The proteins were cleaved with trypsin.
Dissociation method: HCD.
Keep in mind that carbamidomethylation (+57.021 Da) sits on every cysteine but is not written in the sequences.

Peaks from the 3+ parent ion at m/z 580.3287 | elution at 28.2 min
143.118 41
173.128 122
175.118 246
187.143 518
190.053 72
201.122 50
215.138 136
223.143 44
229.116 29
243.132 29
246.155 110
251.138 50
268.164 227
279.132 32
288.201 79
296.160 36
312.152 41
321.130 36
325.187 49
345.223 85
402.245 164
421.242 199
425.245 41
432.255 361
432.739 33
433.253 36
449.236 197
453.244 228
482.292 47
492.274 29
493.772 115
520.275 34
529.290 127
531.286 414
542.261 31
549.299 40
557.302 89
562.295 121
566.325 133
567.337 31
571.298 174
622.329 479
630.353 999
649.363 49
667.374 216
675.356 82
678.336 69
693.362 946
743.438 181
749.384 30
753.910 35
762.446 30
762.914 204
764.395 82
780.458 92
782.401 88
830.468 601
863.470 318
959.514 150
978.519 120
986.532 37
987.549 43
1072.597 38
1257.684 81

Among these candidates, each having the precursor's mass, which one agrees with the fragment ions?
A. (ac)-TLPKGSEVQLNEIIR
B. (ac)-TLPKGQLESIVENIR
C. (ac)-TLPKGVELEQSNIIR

Choice B, (ac)-TLPKGQLESIVENIR.

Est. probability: 0.85
Runners-up: TLPK(ac)GQLESIVENIR 0.10
Peak identities for the first candidate: 630.353 [y5+]; 830.468 [y7+]; 531.286 [y4+]; 175.118 [y1+]; 667.374 [b6+]; 743.438 [y6+]; 402.245 [y3+]; 959.514 [y8+]; 978.519 [b9-H2O+]; 780.458 [b7+]; 1257.684 [y11+]; 288.201 [y2+]; 325.187 [b6-H2O++]; 649.363 [b6-H2O+]; 482.292 [b4+]; 1072.597 [y9+]; 762.446 [b7-H2O+]